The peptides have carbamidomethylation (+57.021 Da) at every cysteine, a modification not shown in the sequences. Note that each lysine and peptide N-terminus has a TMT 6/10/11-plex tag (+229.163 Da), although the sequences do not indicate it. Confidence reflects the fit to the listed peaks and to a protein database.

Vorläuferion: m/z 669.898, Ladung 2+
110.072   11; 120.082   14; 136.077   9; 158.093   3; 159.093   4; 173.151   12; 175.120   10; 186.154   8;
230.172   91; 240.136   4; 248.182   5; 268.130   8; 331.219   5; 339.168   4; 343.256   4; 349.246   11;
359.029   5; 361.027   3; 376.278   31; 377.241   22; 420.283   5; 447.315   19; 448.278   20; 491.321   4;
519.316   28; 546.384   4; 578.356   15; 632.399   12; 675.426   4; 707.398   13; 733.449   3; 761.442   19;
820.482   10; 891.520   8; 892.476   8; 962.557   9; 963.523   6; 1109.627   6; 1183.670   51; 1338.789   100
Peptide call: FAAIEMAK (high, 99%)
PTMs: only the fixed ones; Calculated mass: 1337.7783 Da; Cleavages seen: 7 of 7; From protein: Enolase (eno, Q0KCE2); Species: Cupriavidus necator; Peptide ends: one end was not made by the enzyme; Residues the ladder does not order: none
Peak identities: {"1338.789": "precursor", "230.172": "cleaved tag", "376.278": "y1", "519.316": "b3", "377.241": "b1", "448.278": "b2", "761.442": "b5", "447.315": "y2", "578.356": "y3", "120.082": "imm F", "707.398": "y4", "632.399": "b4", "349.246": "a1", "820.482": "y5", "962.557": "y7", "891.520": "y6", "892.476": "b6", "963.523": "b7", "420.283": "a2", "491.321": "a3", "733.449": "a5"}

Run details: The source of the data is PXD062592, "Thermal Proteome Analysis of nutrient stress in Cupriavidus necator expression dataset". The material is from Cupriavidus necator H16. Sample conditions: strain: H16; material: cells. Proteolysis was carried out with trypsin. The mass spectrometer used for acquisition was Q Exactive. Processing: isotope clusters collapsed and converted to charge 1; other peaks left as measured.